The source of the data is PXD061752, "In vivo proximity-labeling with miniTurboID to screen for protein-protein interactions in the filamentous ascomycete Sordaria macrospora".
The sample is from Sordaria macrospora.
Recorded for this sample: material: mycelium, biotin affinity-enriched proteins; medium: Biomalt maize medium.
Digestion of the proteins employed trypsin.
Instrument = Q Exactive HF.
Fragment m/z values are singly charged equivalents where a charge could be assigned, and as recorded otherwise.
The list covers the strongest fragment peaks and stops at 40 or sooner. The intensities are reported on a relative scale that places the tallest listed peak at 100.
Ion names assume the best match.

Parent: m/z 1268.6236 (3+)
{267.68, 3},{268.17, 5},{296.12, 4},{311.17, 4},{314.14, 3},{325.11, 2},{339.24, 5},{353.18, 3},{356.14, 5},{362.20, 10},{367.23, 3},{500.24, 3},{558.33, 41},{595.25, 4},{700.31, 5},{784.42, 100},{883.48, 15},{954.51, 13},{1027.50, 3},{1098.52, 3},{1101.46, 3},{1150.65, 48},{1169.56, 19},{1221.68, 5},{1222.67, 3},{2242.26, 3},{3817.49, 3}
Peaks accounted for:
int APV	268.17
int PES-H2O	296.12
int PES	314.14
int PEE	356.14
y3	362.20
int PVAV	367.23
y5	558.33
y7	784.42
y8	883.48
y9	954.51
b9	1027.50
b10	1098.52
y11	1150.65
b11	1169.56
y12	1221.68
Putative IDs:
1) VDESKPEEIAAPESIEETPATTEEAPVAVPEPVNTK	good, 90%
Chemical formula: C164H263N39O64
Precursor mass error: -0.9 ppm
Share of listed intensity explained: 87%
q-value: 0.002
Protein match: Uncharacterized protein (SMACR_03978, A0A8S9A0S3)
Location: 198-233
Measured neutral mass: 3802.849 Da